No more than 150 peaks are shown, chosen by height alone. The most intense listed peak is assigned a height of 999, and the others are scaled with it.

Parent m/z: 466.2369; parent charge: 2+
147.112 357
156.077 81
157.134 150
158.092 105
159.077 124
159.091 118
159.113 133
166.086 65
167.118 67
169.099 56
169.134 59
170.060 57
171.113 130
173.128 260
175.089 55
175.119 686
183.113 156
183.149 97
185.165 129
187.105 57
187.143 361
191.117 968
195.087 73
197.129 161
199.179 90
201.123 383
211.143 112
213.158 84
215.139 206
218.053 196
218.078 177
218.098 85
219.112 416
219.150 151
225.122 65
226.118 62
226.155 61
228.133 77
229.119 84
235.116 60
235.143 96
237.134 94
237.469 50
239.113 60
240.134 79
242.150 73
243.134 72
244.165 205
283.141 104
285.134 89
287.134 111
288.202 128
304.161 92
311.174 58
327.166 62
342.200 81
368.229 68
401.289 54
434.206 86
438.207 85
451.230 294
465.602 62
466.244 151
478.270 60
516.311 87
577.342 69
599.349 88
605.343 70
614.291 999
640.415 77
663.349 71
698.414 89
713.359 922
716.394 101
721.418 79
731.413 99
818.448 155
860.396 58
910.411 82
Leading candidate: AFVYFER 0.99
Modified residues: none | Monoisotopic mass: 930.4600 Da | Mass error: -0.8 ppm | Intensity explained: 38% | Backbone bonds with an ion: 5 of 6 | Protein: Transformer-2 protein homolog alpha (TRA2A, Q13595) | Protein positions: 163-169 | Species: Homo sapiens | Precursor neutral mass: 930.459 Da | Order not fixed by the main ion series: A1-F2
Assignments: 158.092 = y1-NH3; 175.119 = y1; 191.117 = a2; 219.112 = b2; 287.134 = y2-NH3; 304.161 = y2; 434.206 = y3-NH3; 451.230 = y3; 614.291 = y4; 713.359 = y5

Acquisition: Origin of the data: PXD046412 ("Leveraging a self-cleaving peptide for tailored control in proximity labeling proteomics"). Taxonomy: Homo sapiens. Conditions of this sample: material: cells; extract: streptavidin pull-down of biotinylated proteins. Digestion protease: trypsin. MS used: Q Exactive HF. Peaks come from MaxQuant's processed lists, in which most multiply charged fragments are given as 1+.